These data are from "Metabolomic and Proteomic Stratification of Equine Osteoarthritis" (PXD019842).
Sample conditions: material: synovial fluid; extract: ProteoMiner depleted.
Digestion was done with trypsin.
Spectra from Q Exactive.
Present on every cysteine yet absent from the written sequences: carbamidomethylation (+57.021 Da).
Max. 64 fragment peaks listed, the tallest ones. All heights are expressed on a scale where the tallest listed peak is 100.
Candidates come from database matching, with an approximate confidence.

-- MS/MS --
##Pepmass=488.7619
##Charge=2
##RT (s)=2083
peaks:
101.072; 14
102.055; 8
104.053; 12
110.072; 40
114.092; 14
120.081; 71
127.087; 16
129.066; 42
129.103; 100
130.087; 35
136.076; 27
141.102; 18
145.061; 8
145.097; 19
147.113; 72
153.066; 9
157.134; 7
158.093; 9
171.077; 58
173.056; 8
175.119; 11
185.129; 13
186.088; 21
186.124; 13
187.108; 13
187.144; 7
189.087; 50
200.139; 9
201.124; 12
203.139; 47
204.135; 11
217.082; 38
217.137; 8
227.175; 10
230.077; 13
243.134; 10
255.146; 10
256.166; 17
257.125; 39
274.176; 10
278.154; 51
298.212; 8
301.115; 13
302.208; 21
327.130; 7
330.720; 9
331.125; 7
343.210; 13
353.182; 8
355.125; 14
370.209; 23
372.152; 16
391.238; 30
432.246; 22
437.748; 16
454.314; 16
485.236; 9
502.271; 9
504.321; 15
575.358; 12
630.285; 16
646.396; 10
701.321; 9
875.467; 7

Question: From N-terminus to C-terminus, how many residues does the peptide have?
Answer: Length: 9 residues.

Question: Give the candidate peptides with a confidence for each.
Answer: TDNAAIIMK
Estimated probability: 0.99

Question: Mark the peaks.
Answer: y1 at 147.113, y2 at 278.154, y3 at 391.238, y4 at 504.321, y5 at 575.358, y6 at 646.396, y8 at 875.467, b2 at 217.082, b3 at 331.125, y1-H2O at 129.103, y1-NH3 at 130.087, a2 at 189.087, int AAI at 256.166, int NAA at 257.125, int AII at 298.212, int DNA at 301.115, int NAAI at 370.209, int DNAA at 372.152, Imm-M at 104.053

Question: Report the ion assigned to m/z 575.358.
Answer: m/z 575.358: y5, the last 5 residues (AIIMK), charge 1+.